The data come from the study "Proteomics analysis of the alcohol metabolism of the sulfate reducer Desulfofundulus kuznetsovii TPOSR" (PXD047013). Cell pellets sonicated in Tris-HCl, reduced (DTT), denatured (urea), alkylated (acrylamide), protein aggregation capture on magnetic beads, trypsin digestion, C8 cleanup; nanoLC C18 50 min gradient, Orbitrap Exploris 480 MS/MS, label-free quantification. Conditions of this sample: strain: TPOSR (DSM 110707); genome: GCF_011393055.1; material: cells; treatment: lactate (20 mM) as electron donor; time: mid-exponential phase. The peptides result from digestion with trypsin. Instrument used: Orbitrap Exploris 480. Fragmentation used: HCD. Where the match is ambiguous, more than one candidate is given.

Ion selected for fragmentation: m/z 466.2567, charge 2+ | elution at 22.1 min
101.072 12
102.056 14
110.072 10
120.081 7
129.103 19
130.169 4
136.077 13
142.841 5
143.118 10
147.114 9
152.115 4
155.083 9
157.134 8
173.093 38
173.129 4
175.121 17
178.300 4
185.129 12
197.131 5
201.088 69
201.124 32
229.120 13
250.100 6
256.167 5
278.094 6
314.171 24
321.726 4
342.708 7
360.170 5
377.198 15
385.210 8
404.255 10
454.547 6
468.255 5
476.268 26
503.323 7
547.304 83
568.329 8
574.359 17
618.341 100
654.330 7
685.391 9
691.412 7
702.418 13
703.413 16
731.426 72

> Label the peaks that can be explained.
175.121: y_1; 377.198: y_3; 476.268: y_4; 547.304: y_5; 618.341: y_6; 731.426: y_7; 201.088: b_2; 314.171: b_3; 385.210: b_4; 360.170: y_3-NH3; 173.093: a_2; 157.134: LA-CO internal; 185.129: LA internal; 256.167: LAA internal; 102.056: E immonium

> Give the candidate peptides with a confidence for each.
  AELAAVMAR (prob. 0.99)

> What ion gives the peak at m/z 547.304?
m/z 547.304 is assigned as y_5, that is, the last 5 residues (AVMAR), charge 1+.